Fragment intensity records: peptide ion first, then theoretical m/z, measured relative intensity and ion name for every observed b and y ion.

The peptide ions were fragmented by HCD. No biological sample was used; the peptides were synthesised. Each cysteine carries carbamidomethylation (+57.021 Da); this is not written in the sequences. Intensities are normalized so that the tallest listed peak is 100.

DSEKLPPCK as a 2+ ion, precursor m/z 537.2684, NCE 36
147.113: 11 [y(1)]
203.066: 6 [b(2)]
307.143: 14 [y(2)]
332.109: 3 [b(3)]
371.718: 2 [y(6)²⁺]
404.196: 24 [y(3)]
460.204: 4 [b(4)]
479.755: 6 [y(8)²⁺]
501.249: 100 [y(4)]
573.288: 22 [b(5)]
614.333: 16 [y(5)]
742.428: 9 [y(6)]
767.393: 1 [b(7)]
871.471: 4 [y(7)]
927.424: 1 [b(8)]

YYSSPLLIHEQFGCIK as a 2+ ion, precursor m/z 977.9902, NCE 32
147.113: 12 [y(1)]
260.197: 12 [y(2)]
327.134: 36 [b(2)]
414.166: 13 [b(3)]
420.228: 4 [y(3)]
477.249: 19 [y(4)]
509.742: 4 [y(8)²⁺]
622.826: 11 [y(10)²⁺]
624.317: 18 [y(5)]
711.335: 3 [b(6)]
727.895: 56 [y(12)²⁺]
752.376: 24 [y(6)]
771.411: 13 [y(13)²⁺]
814.927: 14 [y(14)²⁺]
881.419: 31 [y(7)]
896.459: 11 [y(15)²⁺]
1018.477: 100 [y(8)]
1131.562: 55 [y(9)]
1244.646: 33 [y(10)]
1357.730: 4 [y(11)]
1454.782: 52 [y(12)]
1541.814: 5 [y(13)]
1628.846: 24 [y(14)]

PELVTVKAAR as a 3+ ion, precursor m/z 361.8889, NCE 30
175.119: 28 [y(1)]
223.148: 13 [y(4)²⁺]
227.103: 45 [b(2)]
246.156: 15 [y(2)]
272.682: 4 [y(5)²⁺]
317.193: 100 [y(3)]
323.206: 28 [y(6)²⁺]
340.187: 41 [b(3)]
372.740: 25 [y(7)²⁺]
429.282: 14 [y(8)²⁺]
439.255: 20 [b(4)]
445.288: 98 [y(4)]
493.803: 15 [y(9)²⁺]
540.303: 10 [b(5)]
544.357: 39 [y(5)]
645.404: 80 [y(6)]
744.473: 30 [y(7)]